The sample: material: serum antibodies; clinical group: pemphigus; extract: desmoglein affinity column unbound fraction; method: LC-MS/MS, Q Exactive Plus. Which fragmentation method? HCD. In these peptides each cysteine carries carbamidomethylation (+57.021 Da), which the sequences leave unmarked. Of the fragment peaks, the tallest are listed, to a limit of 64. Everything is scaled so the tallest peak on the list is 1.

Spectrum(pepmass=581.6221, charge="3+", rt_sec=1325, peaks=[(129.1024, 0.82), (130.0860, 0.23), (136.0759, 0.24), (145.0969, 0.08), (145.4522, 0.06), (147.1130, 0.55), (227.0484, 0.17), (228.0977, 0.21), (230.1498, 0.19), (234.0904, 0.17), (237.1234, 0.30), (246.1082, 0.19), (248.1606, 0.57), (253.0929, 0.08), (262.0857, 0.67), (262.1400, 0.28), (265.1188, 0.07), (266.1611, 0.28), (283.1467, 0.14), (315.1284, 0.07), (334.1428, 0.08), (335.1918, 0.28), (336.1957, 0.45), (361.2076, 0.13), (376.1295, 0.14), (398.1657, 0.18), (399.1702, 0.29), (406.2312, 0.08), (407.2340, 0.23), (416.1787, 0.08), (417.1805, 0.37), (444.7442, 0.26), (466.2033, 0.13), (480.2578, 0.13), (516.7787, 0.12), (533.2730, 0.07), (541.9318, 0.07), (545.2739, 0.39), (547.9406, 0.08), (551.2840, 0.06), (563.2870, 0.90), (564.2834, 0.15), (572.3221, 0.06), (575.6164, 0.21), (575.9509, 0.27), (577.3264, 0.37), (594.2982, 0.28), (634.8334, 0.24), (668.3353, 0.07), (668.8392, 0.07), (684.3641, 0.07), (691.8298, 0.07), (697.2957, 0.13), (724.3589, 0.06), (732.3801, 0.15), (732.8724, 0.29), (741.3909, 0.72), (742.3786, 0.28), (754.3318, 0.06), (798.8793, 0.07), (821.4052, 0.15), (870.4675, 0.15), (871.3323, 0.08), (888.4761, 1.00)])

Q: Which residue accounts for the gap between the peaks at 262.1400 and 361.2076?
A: They sit 99.0676 apart, and that matches valine (V) (residue mass 99.0684).

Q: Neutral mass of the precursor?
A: 1741.844 Da [(m/z − 1.00728) × 3].

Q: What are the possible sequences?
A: TCNVN[Deamidated]HKPSNTKVDK (secure, 99%)

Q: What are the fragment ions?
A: 147.1130 [y1], 262.1400 [y2], 361.2076 [y3], 888.4761 [y8], 444.7442 [y8++], 577.3264 [y10++], 634.8334 [y11++], 684.3641 [y12++], 741.3909 [y13++], 821.4052 [y14++], 547.9406 [y14+++], 262.0857 [b2], 376.1295 [b3], 691.8298 [b12++], 798.8793 [b14++], 129.1024 [y1-H2O], 130.0860 [y1-NH3], 870.4675 [y8-H2O], 732.3801 [y13-H2O++], 732.8724 [y13-NH3++], 234.0904 [a2], 575.6164 [precursor-H2O+++], 575.9509 [precursor-NH3+++], 230.1498 [internal TK], 253.0929 [internal N[Deamidated]H], 266.1611 [internal HK], 466.2033 [internal NVN[Deamidated]H], 480.2578 [internal VN[Deamidated]HK]